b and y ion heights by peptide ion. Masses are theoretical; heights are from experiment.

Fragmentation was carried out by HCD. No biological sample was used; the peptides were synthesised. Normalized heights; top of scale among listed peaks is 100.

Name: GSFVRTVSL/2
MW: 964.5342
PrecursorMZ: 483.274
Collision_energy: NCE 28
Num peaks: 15
132.102 50 y1
145.061 14 b2
219.134 100 y2
292.129 7 b3
324.677 2 b6 2+
391.198 2 b4
411.248 9 y7 2+
417.727 3 b8 2+
547.299 12 b5
575.351 51 y5
648.346 20 b6
674.420 67 y6
747.415 92 b7
821.488 52 y7
834.447 50 b8

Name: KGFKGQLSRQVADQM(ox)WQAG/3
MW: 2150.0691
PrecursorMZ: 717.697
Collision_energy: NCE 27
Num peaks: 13
147.076 13 y2
186.124 2 b2
275.135 8 y3
461.214 2 y4
461.287 2 b4
565.825 2 b10 2+
615.359 9 b11 2+
650.878 10 b12 2+
708.391 21 b13 2+
772.421 30 b14 2+
845.938 100 b15 2+
938.978 43 b16 2+
1003.007 22 b17 2+

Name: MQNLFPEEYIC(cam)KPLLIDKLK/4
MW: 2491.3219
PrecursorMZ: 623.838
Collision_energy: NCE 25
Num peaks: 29
147.113 4 y1
260.106 18 b2
260.197 2 y2
308.705 2 y5 2+
374.149 11 b3
388.292 2 y3
447.616 3 y11 3+
470.315 4 y8 2+
487.233 37 b4
501.970 11 y12 3+
503.319 6 y4
544.985 2 y13 3+
614.378 27 y10 2+
616.403 11 y5
620.350 100 y15 3+
634.302 38 b5
669.373 18 y16 3+
670.920 26 y11 2+
745.082 4 y18 3+
752.452 41 y12 2+
782.746 2 b19 3+
816.973 30 y13 2+
860.397 4 b7
881.495 13 y14 2+
930.021 51 y15 2+
939.624 5 y8
989.440 6 b8
1003.555 8 y16 2+
1152.503 2 b9